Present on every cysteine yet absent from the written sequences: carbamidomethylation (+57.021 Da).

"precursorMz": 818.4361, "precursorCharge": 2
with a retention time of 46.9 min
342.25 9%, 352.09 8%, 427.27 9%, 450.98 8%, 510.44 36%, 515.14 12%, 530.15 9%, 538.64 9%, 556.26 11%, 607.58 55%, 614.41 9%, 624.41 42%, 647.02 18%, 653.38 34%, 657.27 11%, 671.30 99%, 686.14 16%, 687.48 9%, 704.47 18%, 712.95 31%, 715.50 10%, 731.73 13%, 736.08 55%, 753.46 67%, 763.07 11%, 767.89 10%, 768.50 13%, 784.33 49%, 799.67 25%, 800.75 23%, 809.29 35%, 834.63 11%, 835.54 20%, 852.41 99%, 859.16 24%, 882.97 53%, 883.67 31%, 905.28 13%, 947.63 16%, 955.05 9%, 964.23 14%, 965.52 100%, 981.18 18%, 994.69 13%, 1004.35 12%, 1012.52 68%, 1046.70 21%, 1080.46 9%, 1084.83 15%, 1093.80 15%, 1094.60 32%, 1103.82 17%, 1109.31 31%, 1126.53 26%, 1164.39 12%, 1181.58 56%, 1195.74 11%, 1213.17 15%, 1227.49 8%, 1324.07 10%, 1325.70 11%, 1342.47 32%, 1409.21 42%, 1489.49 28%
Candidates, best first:
#1 LIDLSEIVENSEFK | 0.90
Mods: none | Share of listed intensity explained: 52% | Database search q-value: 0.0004
Assigned peaks: 342.25 (b(3)); 427.27 (a(4)); 510.44 (y(4)); 624.41 (y(5)); 653.38 (b(6)-H2O); 671.30 (b(6)); 753.46 (y(6)); 784.33 (b(7)); 809.29 (prec-H2O++); 852.41 (y(7)); 883.67 (b(8)); 965.52 (y(8)); 994.69 (b(9)-H2O); 1012.52 (b(9)); 1094.60 (y(9)); 1126.53 (b(10)); 1181.58 (y(10)); 1195.74 (b(11)-H2O); 1325.70 (b(12)-NH3); 1342.47 (b(12))

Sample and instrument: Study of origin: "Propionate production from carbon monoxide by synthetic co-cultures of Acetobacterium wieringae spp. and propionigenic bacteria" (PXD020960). The study's record names Acetobacterium wieringae and Anaerotignum neopropionicum DSM 3847. Sample details: strain: Acetobacterium wieringae strain JM + Anaerotignum neopropionicum DSM 3847; material: cell pellet; treatment: carbon monoxide with 20 mM acetate; medium: basal medium with 1 mM formate, 0.1 g/L yeast extract, 20 mM acetate, CO/N2/CO2 (50:30:20) headspace; time: day 4; extract: SDS lysate, in-gel trypsin digest; fraction: gel slice 2. The digest was prepared with trypsin. Peptides were fragmented with CID and the spectra were recorded on LTQ Orbitrap. MS2 resolution: low (0.5 m/z tolerance).